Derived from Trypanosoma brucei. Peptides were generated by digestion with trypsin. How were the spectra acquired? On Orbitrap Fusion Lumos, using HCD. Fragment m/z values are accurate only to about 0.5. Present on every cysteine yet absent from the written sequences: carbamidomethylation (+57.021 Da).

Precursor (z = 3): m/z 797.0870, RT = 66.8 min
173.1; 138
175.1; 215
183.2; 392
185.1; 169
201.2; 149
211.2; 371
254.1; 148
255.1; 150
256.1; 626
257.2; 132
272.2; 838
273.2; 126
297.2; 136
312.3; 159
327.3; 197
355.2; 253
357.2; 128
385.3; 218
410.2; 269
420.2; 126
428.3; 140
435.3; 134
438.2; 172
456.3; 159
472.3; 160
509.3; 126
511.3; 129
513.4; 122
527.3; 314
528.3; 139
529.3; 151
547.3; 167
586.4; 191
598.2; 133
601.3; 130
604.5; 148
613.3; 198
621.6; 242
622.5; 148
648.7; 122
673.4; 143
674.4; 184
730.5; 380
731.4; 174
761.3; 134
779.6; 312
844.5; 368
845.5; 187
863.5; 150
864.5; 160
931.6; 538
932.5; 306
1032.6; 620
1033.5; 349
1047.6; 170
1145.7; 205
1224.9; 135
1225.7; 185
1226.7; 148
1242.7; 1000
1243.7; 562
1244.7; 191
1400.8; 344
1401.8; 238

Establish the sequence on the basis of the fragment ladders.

Precursor (3+) at m/z 797.0870: neutral mass 2388.239 Da.

For the y series, read from the C-terminus and start from water plus a proton (19.018):
y1 175.1: +156.1 = R
y2 272.2: +97.1 = P
y3 385.3: +113.1 = L/I
y4 472.3: +87.0 = S
y5 586.4: +114.1 = N
y6 673.4: +87.0 = S
y7 730.5: +57.1 = G
y8 844.5: +114.0 = N
y9 931.6: +87.1 = S
y10 1032.6: +101.0 = T
y11 1145.7: +113.1 = L/I
y12 1242.7: +97.0 = P
y14 1400.8: +158.1 = a mass that would fit A + S, or G + T
From the end of the y ladder to the whole peptide (MH+): 988.4 = an unresolved gap

Stepping through the b ions from the N-terminus, beginning from a proton (1.007):
b? 256.1: +255.1 = a mass that would fit R + V
b? 355.2: +99.1 = V
b? 456.3: +101.1 = T
b? 527.3: +71.0 = A
b? 674.4: +147.1 = F

The complement of y 1400.8 lies 315.1 from b 674.4: a mass that would fit E + W

Reading, N- to C-terminus: [255.1]VTAF[315.1][158.1]PLTSNGSNSLPR (unresolved stretches are given as masses). L is written for L/I.

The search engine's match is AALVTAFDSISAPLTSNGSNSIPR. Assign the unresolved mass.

255.1 = AAL (calculated 255.158)
315.1 = DSI (calculated 315.143)
158.1 = SA (calculated 158.069)
Total: 2388.229 Da calculated, 2388.239 Da from the precursor.

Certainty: secure, 99%
Interpreted peaks:
175.1,y1
254.1,y2-H2O
256.1,b3
272.2,y2
327.3,a4
355.2,b4
385.3,y3
428.3,a5
438.2,b5-H2O
456.3,b5
472.3,y4
509.3,b6-H2O
527.3,b6
528.3,b6 isotope
586.4,y5
673.4,y6
674.4,b7
730.5,y7
731.4,y7 isotope
844.5,y8
845.5,y8 isotope
931.6,y9
932.5,y9 isotope
1032.6,y10
1033.5,y10 isotope
1145.7,y11
1242.7,y12
1243.7,y12 isotope
1400.8,y14
1401.8,y14 isotope